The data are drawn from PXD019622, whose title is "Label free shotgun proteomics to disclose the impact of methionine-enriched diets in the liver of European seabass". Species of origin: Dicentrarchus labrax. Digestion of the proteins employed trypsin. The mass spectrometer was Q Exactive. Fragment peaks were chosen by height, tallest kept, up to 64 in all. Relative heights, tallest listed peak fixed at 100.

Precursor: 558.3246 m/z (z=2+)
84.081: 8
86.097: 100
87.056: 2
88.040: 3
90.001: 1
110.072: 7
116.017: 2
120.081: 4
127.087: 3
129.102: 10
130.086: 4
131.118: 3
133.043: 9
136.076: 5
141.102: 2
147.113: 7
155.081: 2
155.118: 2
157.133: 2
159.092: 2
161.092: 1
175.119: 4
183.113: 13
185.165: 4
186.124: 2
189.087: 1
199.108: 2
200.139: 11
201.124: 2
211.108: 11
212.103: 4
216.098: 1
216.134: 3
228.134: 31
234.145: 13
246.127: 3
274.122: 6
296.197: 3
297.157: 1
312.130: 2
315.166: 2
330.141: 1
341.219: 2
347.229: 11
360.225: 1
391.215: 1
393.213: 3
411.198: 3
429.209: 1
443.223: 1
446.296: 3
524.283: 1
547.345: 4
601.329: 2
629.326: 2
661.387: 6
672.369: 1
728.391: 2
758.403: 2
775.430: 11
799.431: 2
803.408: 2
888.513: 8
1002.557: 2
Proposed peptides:
1. LNLNNTVLSK, probability 99%
Calculated mass: 1114.6346 Da
Matched intensity: 74%
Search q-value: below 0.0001
Protein: Bifunctional glutamate/proline--tRNA ligase (eprs1, A0A8C4NRT5)
Location: 424-433
Protein's organism: Dicentrarchus labrax
Observed mass: 1114.635 Da
Fragment annotation: 147.113 is y1, 234.145 is y2, 347.229 is y3, 446.296 is y4, 547.345 is y5, 661.387 is y6, 775.430 is y7, 888.513 is y8, 1002.557 is y9, 228.134 is b2, 341.219 is b3, 129.102 is y1-H2O, 130.086 is y1-NH3, 216.134 is y2-H2O, 758.403 is y7-NH3, 211.108 is b2-NH3, 200.139 is a2, 183.113 is int(TV-H2O), 201.124 is int(TV), 216.098 is int(NT), 297.157 is int(NTV-H2O), 312.130 is int(NNT-H2O), 315.166 is int(NTV), 330.141 is int(NNT), 429.209 is int(NNTV), 443.223 is int(LNNT), 84.081 is immonium K-NH3, 86.097 is immonium L/I, 87.056 is immonium N